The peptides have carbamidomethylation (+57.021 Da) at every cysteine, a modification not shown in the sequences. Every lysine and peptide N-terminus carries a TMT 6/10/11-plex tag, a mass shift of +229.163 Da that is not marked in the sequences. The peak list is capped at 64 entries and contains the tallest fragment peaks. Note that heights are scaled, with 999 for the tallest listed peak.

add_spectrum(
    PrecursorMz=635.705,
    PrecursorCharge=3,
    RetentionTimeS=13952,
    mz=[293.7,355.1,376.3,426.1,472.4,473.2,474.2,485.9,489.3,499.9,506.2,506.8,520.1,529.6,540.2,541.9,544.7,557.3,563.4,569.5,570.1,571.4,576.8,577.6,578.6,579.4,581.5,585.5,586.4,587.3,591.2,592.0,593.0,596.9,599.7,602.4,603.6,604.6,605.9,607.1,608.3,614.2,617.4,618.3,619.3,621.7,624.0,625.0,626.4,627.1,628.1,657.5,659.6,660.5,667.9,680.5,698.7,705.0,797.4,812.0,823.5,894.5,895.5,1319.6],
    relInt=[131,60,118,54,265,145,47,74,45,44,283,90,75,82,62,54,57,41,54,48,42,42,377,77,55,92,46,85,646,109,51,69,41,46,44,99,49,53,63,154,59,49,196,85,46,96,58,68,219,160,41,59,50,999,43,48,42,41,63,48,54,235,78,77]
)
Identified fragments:
mz,ion
376.3,y1 +K
489.3,y2 +L
586.4,y3 +P
293.7,y3++
657.5,y4 +A
541.9,y8++
823.5,b4
894.5,b5 +A
625.0,b8++ +PEQ
1319.6,b9 +A
660.5,b9++
472.4,y2-NH3
569.5,y3-NH3
506.2,y7++ or b2-H2O
587.3,y3 iso1
895.5,b5 iso1
Peptide call: FFLWAPEQAPLK
Chance of being right: 0.99
Mods: only the fixed ones; Chemical formula: C89[13C]8H143N17[15N]2O20; Monoisotopic mass: 1904.0966 Da; Share of listed intensity explained: 47%; Bond coverage: 6 of 11; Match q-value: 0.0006

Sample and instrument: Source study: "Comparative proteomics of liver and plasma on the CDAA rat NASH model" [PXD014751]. This sample is of Rattus norvegicus origin. Conditions of this sample: strain: Han Wistar (RjHan:WI); time: 12 weeks on diet; diet: CDAA and CSAA animals mixed in one TMT plex. Digestion was done with trypsin. Fragment spectra were generated by CID and measured on Orbitrap Fusion Lumos. Fragment masses are of low resolution, good to about 0.5 m/z.